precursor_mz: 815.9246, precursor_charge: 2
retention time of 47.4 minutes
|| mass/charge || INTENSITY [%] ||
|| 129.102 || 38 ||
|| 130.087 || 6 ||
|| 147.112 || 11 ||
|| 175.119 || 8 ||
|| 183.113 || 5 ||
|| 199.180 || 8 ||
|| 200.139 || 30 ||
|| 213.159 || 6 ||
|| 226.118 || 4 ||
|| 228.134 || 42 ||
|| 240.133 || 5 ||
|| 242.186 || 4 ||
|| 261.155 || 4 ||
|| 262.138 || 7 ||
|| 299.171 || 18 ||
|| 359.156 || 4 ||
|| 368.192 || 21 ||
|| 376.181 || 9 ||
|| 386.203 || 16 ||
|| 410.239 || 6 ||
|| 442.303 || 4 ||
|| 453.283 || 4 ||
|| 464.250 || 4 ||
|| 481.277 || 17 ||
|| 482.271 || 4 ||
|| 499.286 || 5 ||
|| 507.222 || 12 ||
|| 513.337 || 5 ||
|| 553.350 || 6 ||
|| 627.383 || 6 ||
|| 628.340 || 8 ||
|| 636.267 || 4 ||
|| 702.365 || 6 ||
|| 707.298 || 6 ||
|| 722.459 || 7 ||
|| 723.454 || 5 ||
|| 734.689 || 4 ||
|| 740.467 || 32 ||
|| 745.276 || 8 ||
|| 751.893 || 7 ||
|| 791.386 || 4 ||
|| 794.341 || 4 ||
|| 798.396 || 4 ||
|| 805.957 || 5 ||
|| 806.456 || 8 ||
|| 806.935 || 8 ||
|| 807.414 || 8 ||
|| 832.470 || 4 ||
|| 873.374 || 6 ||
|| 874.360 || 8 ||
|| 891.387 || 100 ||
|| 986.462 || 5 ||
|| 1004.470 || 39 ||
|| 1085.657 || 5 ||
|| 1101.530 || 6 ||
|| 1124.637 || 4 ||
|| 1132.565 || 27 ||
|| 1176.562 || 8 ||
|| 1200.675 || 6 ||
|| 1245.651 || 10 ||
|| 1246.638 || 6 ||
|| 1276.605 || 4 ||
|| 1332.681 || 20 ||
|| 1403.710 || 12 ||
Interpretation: NLASLKIPSAEMNDK
Chance of being right: 99%
Calculated monoisotopic mass: 1629.8396 Da
Error: -3.0 ppm
Intensity explained: 77%
Bonds covered: 13 of 14
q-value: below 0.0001
Protein match: Titin (Ttn, A2ASS6)
Protein positions: 7586-7600
Neutral mass: 1629.835 Da
Ion assignments: 891.387 (y8) | 228.134 (b2) | 1004.470 (y9) | 129.102 (y1-H2O) | 740.467 (b7) | 200.139 (a2) | 1132.565 (y10) | 368.192 (b4-H2O) | 1332.681 (y12) | 299.171 (b3) | 481.277 (b5-H2O) | 386.203 (b4) | 507.222 (y4) | 1403.710 (y13) | 147.112 (y1) | 1245.651 (y11) | 376.181 (y3) | 807.414 (parent-NH3 2+) | 874.360 (y8-NH3) | 628.340 (b12 2+) | 262.138 (y2) | 722.459 (b7-H2O) | 707.298 (y6) | 702.365 (y13 2+) | 873.374 (y8-H2O) | 130.087 (y1-NH3) | 627.383 (b6) | 986.462 (y9-H2O) | 499.286 (b5) | 242.186 (internal LK) | 359.156 (y3-NH3) | 794.341 (y7) | 442.303 (internal SLKI) | 1124.637 (b11) | 636.267 (y5)

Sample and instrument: Source organism: Mus musculus. enzyme=trypsin. Fragment spectra were generated by HCD and measured on Q Exactive HF.